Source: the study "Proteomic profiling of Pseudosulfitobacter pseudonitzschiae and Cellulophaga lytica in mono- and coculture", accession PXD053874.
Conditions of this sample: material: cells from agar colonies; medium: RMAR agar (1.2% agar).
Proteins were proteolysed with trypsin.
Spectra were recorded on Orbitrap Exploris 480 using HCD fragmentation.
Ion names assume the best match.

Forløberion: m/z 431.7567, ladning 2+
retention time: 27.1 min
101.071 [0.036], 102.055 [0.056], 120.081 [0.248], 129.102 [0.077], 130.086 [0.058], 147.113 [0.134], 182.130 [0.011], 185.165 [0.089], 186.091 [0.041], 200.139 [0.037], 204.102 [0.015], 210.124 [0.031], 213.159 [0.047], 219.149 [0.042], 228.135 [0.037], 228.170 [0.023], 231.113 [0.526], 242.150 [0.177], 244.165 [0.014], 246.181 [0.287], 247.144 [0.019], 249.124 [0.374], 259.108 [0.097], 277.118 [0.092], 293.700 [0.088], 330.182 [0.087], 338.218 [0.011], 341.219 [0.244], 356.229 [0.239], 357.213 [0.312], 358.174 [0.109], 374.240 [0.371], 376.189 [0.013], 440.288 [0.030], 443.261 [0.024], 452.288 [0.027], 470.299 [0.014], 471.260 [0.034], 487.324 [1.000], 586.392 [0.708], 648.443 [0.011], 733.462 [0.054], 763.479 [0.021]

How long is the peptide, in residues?
7 residues.

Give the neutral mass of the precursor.
861.499 Da, found by subtracting 1.00728 from the m/z and multiplying the difference by 2.

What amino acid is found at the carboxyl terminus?
Residue: lysine (K).

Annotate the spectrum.
mz,ion
147.113,y1 +K
246.181,y2 +V
374.240,y3 +Q
487.324,y4 +I
244.165,y4²⁺
586.392,y5 +V
293.700,y5²⁺
733.462,y6 +F
277.118,b2 +EF
376.189,b3 +V
129.102,y1-H2O
130.086,y1-NH3
228.170,y2-H2O
356.229,y3-H2O
357.213,y3-NH3
470.299,y4-NH3
259.108,b2-H2O
358.174,b3-H2O
471.260,b4-H2O
102.055,a1
249.124,a2
185.165,int. VI-CO
200.139,int. QV-CO
213.159,int. VI
219.149,int. FV-CO
228.135,int. QV
242.150,int. IQ
247.144,int. FV
341.219,int. VIQ
440.288,int. VIQV
101.071,Imm-Q
120.081,Imm-F

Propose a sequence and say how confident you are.
1. EFVIQVK (99%)